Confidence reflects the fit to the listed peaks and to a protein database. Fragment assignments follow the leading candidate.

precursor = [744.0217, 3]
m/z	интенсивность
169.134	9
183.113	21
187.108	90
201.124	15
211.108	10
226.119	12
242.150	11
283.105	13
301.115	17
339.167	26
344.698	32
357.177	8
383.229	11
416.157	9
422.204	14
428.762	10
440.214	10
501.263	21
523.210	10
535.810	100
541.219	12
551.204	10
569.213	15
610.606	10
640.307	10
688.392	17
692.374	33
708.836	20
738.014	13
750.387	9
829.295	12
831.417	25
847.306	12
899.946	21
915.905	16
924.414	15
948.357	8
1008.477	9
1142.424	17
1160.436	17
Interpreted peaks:
187.11 → y2
283.11 → b3-H2O
301.12 → b3
383.23 → y4
416.16 → HYD internal
523.21 → b9++
535.81 → y9++
541.22 → a5
551.20 → b5-H2O
569.21 → b5
692.37 → y12++
738.01 → prec-H2O+++
829.30 → b7-H2O
831.42 → y14++
847.31 → b7
899.95 → y15++
915.91 → b15-NH3++
924.41 → b15++
948.36 → b8
1142.42 → b10-H2O
1160.44 → b10
Putative IDs:
- EGNMHYDTPDIRRFDPVPA: 0.90
Mods: none | Elemental formula: C97H144N28O31S | Error: +7.2 ppm | Share of listed intensity explained: 64% | Backbone bonds with an ion: 9 of 18 | Source protein: Neuropilin-2 (Nrp2, O35375) | Location: 550-568 | Organism: Mus musculus | Precursor neutral mass: 2229.043 Da | Residues whose order the peaks leave open: E1-N3, Y6-D7, I11-D15, P16-V17, P18-A19

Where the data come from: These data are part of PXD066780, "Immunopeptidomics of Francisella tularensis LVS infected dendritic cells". Take into account that no protease digestion was applied to these peptides. The mass spectrometer used for acquisition was Q Exactive.